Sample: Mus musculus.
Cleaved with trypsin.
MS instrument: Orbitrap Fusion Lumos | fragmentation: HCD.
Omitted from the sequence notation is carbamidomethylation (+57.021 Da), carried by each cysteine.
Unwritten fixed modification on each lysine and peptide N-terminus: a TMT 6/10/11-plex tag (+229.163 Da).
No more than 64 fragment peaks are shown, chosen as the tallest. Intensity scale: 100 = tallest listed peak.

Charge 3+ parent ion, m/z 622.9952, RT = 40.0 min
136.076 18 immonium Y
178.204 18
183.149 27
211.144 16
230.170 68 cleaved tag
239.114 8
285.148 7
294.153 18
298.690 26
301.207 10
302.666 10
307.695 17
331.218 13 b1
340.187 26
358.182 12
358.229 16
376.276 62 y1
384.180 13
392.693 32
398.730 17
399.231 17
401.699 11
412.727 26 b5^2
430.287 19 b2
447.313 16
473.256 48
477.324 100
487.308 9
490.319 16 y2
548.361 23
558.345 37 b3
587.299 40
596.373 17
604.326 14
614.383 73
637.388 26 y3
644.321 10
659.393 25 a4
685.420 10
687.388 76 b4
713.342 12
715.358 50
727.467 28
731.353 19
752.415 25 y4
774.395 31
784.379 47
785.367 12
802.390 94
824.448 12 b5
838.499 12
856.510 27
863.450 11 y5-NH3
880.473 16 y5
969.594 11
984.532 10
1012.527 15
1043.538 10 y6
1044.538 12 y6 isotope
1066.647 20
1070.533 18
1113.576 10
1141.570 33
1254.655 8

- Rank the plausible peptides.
  TVQEHYQDFNK - 0.99

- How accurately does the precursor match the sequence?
  -2.1 ppm, based on a calculated m/z of 622.9965.

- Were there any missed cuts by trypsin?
  Missed cleavages: none.

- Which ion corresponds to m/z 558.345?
  m/z 558.345 corresponds to b3, i.e. the first 3 residues (TVQ), charge 1+.

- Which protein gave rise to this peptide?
  Cytochrome P450 1A2 (Cyp1a2, P00186), residues 266 to 276.